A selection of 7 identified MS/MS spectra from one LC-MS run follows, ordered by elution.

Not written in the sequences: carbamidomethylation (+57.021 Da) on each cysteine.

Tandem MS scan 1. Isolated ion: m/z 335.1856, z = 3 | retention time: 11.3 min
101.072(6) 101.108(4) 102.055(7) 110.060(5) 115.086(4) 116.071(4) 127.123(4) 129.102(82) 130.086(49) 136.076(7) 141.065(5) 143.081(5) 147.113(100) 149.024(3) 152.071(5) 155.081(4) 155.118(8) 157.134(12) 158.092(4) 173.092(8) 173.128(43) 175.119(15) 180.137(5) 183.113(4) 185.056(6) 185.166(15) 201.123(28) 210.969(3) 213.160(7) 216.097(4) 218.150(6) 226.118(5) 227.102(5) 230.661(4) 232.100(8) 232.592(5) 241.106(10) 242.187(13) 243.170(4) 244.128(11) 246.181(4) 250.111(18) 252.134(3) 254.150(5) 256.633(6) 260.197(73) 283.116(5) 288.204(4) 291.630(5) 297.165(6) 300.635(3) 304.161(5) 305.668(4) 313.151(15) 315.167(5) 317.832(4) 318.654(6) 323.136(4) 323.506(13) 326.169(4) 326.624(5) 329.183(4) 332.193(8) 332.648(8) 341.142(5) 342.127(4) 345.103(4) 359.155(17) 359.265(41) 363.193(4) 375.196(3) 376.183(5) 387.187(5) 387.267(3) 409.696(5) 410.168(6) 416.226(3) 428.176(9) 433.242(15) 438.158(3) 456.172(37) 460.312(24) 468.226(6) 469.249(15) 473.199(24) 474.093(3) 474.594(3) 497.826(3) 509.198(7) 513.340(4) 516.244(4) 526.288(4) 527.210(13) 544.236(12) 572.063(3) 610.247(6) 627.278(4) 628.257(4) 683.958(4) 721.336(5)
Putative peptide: KDDNATVLK
Match confidence: secure, 99%
Mods: none; Observed mass: 1002.535 Da
Labelled peaks: y1 = 147.11, y1-H2O = 129.10, y2 = 260.20, y1-NH3 = 130.09, internal TV-CO = 173.13, y3 = 359.27, b4-NH3 = 456.17, internal TV = 201.12, b4 = 473.20, y4 = 460.31, b3 = 359.16, internal VL-CO = 185.17, b5-NH3 = 527.21, y2-H2O = 242.19, b5 = 544.24, b2 = 244.13, internal AT = 173.09, internal VL = 213.16, b3-H2O = 341.14, b2-NH3 = 227.10, b2-H2O = 226.12, y3 2+ = 180.14, a5 = 516.24, b6-H2O = 627.28, internal DDN = 345.10, b3-NH3 = 342.13, internal TV-H2O = 183.11, y4 2+ = 230.66, b6-NH3 = 628.26, y2-NH3 = 243.17, prec-H2O 3+ = 329.18, internal AT-H2O = 155.08, y5-H2O = 513.34, a1 = 101.11

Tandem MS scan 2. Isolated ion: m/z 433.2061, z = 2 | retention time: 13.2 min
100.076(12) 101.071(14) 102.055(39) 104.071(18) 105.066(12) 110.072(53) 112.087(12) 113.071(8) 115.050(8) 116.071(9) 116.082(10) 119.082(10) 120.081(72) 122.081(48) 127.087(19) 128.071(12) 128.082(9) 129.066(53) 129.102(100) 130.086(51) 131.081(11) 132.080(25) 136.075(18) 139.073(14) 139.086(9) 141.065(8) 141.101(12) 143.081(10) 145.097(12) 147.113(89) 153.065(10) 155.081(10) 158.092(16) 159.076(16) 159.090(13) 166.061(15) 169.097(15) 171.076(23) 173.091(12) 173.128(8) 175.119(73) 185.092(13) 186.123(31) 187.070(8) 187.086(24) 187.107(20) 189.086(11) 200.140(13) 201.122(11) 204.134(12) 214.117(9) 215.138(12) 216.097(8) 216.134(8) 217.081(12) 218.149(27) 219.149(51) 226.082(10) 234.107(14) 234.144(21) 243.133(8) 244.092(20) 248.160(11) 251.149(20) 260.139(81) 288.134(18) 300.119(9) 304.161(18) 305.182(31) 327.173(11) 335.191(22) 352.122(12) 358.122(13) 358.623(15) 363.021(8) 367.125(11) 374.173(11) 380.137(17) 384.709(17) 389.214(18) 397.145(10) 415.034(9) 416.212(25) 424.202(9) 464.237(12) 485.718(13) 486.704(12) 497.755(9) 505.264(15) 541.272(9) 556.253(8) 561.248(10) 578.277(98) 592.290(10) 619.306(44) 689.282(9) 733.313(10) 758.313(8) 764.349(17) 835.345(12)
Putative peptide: TWNETSK
Match confidence: secure, 99%
Mods: none; Organism: Marchantia polymorpha; Observed mass: 864.398 Da
Labelled peaks: y1-H2O = 129.10, y5 = 578.28, y1 = 147.11, a2 = 260.14, y1-NH3 = 130.09, imm(E) = 102.06, y3 = 335.19, y2 = 234.14, b2 = 288.13, y6 = 764.35, imm(W) = 159.09, y4 = 464.24, y5-NH3 = 561.25, prec-H2O 2+ = 424.20, y2-H2O = 216.13

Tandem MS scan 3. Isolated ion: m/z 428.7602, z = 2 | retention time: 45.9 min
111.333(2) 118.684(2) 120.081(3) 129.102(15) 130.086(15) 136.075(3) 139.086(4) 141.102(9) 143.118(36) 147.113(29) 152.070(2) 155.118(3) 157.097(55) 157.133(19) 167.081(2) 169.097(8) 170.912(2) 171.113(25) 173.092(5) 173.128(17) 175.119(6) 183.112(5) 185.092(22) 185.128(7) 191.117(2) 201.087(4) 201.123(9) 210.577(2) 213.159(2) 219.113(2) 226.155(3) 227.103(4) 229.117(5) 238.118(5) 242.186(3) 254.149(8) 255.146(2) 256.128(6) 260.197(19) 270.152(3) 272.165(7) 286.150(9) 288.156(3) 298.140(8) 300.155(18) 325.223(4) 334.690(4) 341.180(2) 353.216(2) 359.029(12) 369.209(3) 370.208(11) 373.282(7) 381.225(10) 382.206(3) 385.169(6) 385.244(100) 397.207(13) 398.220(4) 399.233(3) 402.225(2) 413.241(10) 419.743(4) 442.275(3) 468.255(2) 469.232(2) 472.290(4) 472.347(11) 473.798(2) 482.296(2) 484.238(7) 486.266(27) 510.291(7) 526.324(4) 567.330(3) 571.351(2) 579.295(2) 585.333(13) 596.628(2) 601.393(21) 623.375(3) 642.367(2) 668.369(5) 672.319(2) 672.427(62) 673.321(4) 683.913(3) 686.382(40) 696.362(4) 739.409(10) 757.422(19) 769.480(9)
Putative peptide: SPAEVILK
Match confidence: secure, 99%
Mods: none; Organism: Marchantia polymorpha; Observed mass: 855.506 Da
Labelled peaks: y7 2+ = 385.24, y6 = 672.43, a2 = 157.10, y1 = 147.11, b2 = 185.09, y5 = 601.39, y2 = 260.20, internal AEV = 300.16, y1-H2O = 129.10, y1-NH3 = 130.09, internal PAEV = 397.21, y4 = 472.35, internal AEVI = 413.24, internal EV-CO = 201.12, y7 = 769.48, internal PA-CO = 141.10, internal PA = 169.10, internal PAE = 298.14, b5 = 484.24, internal PAEVI = 510.29, y3 = 373.28, b3 = 256.13, b4 = 385.17, internal EV = 229.12, internal AE-CO = 173.09, b3-H2O = 238.12, internal AE = 201.09, y2-H2O = 242.19, internal PAEVIL = 623.38, b2-H2O = 167.08, internal VI = 213.16

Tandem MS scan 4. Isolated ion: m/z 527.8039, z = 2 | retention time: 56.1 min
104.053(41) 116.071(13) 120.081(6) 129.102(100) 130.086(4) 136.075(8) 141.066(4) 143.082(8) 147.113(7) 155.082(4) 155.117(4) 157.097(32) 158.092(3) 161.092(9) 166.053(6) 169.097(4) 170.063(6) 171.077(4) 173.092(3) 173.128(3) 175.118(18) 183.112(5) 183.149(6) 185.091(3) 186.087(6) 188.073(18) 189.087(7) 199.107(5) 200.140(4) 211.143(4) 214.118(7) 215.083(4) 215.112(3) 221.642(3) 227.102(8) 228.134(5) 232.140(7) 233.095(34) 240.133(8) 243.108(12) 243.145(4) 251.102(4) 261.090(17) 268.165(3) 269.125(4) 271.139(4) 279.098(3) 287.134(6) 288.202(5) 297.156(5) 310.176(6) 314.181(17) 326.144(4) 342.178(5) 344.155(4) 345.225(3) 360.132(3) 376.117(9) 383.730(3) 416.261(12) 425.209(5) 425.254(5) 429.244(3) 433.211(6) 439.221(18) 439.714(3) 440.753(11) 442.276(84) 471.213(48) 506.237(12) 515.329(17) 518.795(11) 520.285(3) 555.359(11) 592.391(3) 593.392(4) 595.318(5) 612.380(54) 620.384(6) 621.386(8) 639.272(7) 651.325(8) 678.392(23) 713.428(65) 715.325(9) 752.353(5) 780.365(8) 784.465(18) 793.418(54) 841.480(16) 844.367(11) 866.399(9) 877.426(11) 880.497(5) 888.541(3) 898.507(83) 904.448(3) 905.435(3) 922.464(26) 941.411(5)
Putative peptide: GVGGATGLPIGR
Match confidence: secure, 99%
Mods: none; Observed mass: 1053.593 Da
Labelled peaks: a2 = 129.10, y4 = 442.28, y10 = 898.51, y7 = 713.43, y6 = 612.38, b2 = 157.10, y8 = 784.47, y1 = 175.12, a5 = 314.18, y9 = 841.48, prec-H2O 2+ = 518.80, y5 = 555.36, y10-H2O 2+ = 440.75, b3 = 214.12, y2 = 232.14, internal GGA = 186.09, internal GGAT = 287.13, internal LP-CO = 183.15, b8-H2O = 595.32, b6-H2O = 425.21, b5 = 342.18, internal AT-H2O = 155.08, b4 = 271.14, a4 = 243.15, internal LP = 211.14, internal GLP = 268.17, y1-NH3 = 158.09, y3 = 345.23, y8-H2O 2+ = 383.73, internal AT = 173.09, y2-NH3 = 215.11
Likely also present: MEDYVQLR [z=2] - b2 = 261.09, y2 = 288.20, b3 = 376.12, y3 = 416.26, y4 = 515.33, y5 = 678.39, y6 = 793.42, y7 = 922.46

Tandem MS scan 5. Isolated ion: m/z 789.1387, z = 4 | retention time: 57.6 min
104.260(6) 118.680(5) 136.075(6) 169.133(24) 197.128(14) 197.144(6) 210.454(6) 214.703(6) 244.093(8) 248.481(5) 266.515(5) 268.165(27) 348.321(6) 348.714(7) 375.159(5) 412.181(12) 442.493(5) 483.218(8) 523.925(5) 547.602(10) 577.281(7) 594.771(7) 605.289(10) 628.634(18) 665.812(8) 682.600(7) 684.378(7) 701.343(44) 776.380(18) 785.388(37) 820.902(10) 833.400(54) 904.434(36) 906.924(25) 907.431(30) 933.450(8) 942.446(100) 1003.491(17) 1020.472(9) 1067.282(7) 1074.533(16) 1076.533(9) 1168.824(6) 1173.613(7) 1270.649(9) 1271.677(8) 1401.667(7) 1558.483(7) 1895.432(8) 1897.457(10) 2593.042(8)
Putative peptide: KDEQPVEGHPAAAAPAAGDAPVAVAGGAATAEEK
Match confidence: probable, 90%
Mods: none; Organism: Marchantia polymorpha; Observed mass: 3152.526 Da
Labelled peaks: b20 2+ = 942.45, y9 = 833.40, b14 2+ = 701.34, b16 2+ = 785.39, y10 = 904.43, b19 2+ iso1 = 907.43, internal APV = 268.17, b19 2+ = 906.92, internal PV-CO = 169.13, b20 3+ = 628.63, y8 = 776.38, y11 = 1003.49, y12 = 1074.53, internal PV = 197.13, internal PAAGD = 412.18, b17 2+ = 820.90, b17 3+ = 547.60, y14 = 1270.65, b9 = 1020.47, internal AGD = 244.09, b20-H2O 2+ = 933.45, b4-H2O = 483.22, b13 2+ = 665.81, b14 = 1401.67, y13 = 1173.61, y5 = 577.28, b16 3+ = 523.93

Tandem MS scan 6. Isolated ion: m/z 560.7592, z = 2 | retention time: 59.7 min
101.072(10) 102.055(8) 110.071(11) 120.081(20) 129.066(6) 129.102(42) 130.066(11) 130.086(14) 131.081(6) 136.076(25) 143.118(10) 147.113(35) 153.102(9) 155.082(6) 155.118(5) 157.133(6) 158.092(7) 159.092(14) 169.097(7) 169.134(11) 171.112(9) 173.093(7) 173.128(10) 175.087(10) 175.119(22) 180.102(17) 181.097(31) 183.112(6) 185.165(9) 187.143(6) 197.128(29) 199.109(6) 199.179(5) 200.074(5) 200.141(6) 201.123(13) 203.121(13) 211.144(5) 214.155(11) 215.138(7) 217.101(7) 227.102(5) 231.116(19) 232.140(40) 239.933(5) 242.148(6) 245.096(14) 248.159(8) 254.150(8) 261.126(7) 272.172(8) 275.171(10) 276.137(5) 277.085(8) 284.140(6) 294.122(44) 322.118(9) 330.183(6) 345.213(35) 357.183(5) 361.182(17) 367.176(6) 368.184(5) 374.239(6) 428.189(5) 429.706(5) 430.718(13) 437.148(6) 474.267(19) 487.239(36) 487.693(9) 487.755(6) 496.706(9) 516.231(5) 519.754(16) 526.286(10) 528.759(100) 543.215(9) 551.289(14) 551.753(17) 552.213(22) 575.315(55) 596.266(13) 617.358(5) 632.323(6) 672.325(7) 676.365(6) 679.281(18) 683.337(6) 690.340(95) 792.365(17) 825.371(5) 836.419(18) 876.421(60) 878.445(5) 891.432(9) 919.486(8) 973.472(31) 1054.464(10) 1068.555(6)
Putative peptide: M(ox)PWDTLEGR
Match confidence: secure, 99%
Mods: oxidation on M1; Observed mass: 1119.504 Da
Labelled peaks: prec-CH4SO 2+ = 528.76, y6 = 690.34, y7 = 876.42, y5 = 575.32, y2 = 232.14, y8 2+ = 487.24, b2-CH4SO = 181.10, y8 = 973.47, y1 = 175.12, y4 = 474.27, y3 = 361.18, prec-H2O 2+ = 551.75, imm(W) = 159.09, b2 = 245.10, imm(E) = 102.06, a2 = 217.10, y1-NH3 = 158.09, y6-H2O = 672.33, b3-CH4SO = 367.18, y7-H2O 2+ = 429.71, b7-CH4SO = 825.37

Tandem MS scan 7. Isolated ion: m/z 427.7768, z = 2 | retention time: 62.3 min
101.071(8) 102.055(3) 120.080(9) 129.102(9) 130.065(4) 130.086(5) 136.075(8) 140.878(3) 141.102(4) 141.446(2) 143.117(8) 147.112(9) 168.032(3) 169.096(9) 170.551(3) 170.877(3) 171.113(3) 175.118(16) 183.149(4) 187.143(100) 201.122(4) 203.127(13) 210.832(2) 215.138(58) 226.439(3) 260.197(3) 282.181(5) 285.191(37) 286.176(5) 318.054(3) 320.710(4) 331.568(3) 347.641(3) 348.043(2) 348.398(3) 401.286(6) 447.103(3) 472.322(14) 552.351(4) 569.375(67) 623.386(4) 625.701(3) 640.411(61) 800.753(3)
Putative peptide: TLAPALLR
Match confidence: secure, 99%
Mods: none; Observed mass: 853.539 Da
Labelled peaks: a2 = 187.14, y5 = 569.38, y6 = 640.41, b2 = 215.14, y5 2+ = 285.19, y1 = 175.12, y4 = 472.32, internal AP = 169.10, y3 = 401.29, internal LAP = 282.18, b3 = 286.18, y5-NH3 = 552.35, y6-NH3 = 623.39, internal AP-CO = 141.10, y6 2+ = 320.71

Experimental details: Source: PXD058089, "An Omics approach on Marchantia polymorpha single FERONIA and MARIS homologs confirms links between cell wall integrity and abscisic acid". The sample was obtained from Marchantia polymorpha. Enzyme used for proteolysis: trypsin. For these measurements the instrument was Q Exactive Plus and fragmentation was done by HCD.